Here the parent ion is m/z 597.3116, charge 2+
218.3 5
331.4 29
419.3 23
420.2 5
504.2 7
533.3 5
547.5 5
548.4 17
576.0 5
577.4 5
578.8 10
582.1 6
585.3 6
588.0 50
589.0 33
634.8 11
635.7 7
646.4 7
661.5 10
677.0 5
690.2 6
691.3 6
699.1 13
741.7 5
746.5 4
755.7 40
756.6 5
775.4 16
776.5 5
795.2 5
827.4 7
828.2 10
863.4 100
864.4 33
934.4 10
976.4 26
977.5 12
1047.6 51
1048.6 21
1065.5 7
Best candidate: RFDEISDLAK
Estimated confidence: 0.99
PTMs: none
Chemical formula: C52H84N14O18
Theoretical neutral mass: 1192.6088 Da
Error: -0.1 ppm
Share of listed intensity explained: 66%
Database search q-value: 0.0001
Precursor neutral mass: 1192.609 Da
Order taken from the database: R1-D3, S6-D7
Peak identities: b(7) 863.4; b(9) 1047.6; prec-H2O 2+ 588.0; b(7) isotope 864.4; y(3) 331.4; b(8) 976.4; b(3) 419.3; b(9) isotope 1048.6; b(4) 548.4; y(7) 775.4; b(8) isotope 977.5; b(5) 661.5; y(6) 646.4; y(7) isotope 776.5; y(5) 533.3; y(2) 218.3; b(3) isotope 420.2

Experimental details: Species in the dataset: Bathymodiolus thermophilus and Bathymodiolus azoricus. The sample: material: gill tissue. The protein sample was treated with trypsin for digestion. Fragment m/z values are accurate only to about 0.5.